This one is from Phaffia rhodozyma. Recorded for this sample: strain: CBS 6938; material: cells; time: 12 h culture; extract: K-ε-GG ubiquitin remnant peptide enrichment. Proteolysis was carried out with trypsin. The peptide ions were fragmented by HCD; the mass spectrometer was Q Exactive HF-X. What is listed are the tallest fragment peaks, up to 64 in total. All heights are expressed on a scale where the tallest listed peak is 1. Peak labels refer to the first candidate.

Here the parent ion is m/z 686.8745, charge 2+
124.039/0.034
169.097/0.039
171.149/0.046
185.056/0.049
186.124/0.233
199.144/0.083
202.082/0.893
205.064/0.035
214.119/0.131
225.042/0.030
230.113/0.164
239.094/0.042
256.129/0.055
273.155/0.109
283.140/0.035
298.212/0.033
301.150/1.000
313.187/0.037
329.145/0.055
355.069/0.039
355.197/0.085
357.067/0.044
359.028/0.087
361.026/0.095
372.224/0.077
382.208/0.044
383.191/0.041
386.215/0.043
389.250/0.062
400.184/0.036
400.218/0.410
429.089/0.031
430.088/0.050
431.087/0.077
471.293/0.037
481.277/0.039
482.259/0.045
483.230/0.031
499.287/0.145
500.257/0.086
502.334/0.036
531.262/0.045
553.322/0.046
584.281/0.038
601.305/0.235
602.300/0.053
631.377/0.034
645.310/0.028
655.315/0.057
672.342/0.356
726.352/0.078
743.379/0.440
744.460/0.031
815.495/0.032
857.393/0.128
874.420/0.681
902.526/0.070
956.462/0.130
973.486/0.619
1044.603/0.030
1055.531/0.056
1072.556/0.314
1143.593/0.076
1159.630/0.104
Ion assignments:
ion	m/z
y(2)	389.250
y(3)	502.334
y(4)	631.377
y(5)	744.460
y(6)	815.495
y(7)	902.526
y(9)	1044.603
y(10)	1159.630
b(2)	214.119
b(3)	329.145
b(4)	400.184
y(2)-NH3	372.224
a(2)	186.124
a(3)	301.150
AAS internal	230.113
Candidate: NVDAASALEIK(gg)K (prob. 85%); or NVDAASALEIKK(gg) (prob. 15%)
Too few site-determining ions to place the modification firmly.
Molecular formula: C58H101N17O21; Monoisotopic mass: 1371.7358 Da; Matched intensity: 25%; Backbone bonds with an ion: 9 of 11; Protein match: 40s ribosomal protein s16 (A0A0F7SWQ1); Protein's organism: Phaffia rhodozyma; Order taken from the database: N1-V2, K11-K12